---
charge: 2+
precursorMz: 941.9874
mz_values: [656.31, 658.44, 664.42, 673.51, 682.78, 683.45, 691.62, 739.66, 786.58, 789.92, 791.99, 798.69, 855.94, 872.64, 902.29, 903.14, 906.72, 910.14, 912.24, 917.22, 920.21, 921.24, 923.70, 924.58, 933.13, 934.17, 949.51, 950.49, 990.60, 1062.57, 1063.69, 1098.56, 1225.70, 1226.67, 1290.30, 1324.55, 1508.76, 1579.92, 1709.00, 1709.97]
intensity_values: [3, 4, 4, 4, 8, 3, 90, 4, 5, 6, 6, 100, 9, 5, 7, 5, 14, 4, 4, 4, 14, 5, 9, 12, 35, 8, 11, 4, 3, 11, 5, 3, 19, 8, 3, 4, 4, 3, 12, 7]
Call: ATDVDRYIYLNALAER, probability 0.99
Modifications: none; Molecular formula: C83H131N23O27; Bonds covered: 13 of 15; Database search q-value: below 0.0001; Observed mass: 1881.960 Da
Interpreted peaks:
* 656.31 = y6-17
* 658.44 = b6
* 673.51 = y6
* 691.62 = y11^2
* 786.58 = y7
* 798.69 = y13^2
* 855.94 = y14^2
* 906.72 = y15^2
* 933.13 = prec-18^2
* 949.51 = y8
* 950.49 = y8 isotope
* 1062.57 = y9
* 1063.69 = y9 isotope
* 1225.70 = y10
* 1226.67 = y10 isotope
* 1324.55 = b11
* 1508.76 = b13
* 1579.92 = b14
* 1709.00 = b15
* 1709.97 = b15 isotope

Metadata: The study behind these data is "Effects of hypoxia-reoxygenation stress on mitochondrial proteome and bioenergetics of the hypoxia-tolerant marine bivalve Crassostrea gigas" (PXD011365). Sampled organism(s): Magallana gigas. Recorded for this sample: material: gill mitochondria; extract: phosphoprotein-enriched mitochondrial proteins. The proteins had been digested by trypsin. MS2 resolution: low (0.5 m/z tolerance).